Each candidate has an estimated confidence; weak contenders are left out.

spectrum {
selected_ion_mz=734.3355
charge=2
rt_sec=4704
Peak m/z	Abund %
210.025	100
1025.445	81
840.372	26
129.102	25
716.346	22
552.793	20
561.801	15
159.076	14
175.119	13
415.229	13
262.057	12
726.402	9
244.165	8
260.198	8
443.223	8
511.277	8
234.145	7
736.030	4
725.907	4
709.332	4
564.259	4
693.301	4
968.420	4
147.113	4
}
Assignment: TGAGGVGQFETQC(+57.02)R
Certainty: firm, 99%
Next best: none
Molecular formula: C59H94N20O22S
Intensity explained: 40%
Cleavages seen: 7 of 13
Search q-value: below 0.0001
Taxon: Pseudomonas putida
Residues whose order the peaks leave open: T1-G2, A3-V6, T11-C13
Fragment ions:
y1+ +R 175.119
y4+ +TQC(+57.02) 564.259
y5+ +E 693.301
y6+ +F 840.372
y7+ +Q 968.420
y8+ +G 1025.445
b2+ +TG 159.076
b6+ 443.223
a6+ 415.229

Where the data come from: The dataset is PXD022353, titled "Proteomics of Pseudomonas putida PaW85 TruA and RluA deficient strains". The origin of the sample is Pseudomonas putida KT2440. Proteins were cut into peptides with trypsin. The spectra were recorded on LTQ Orbitrap XL.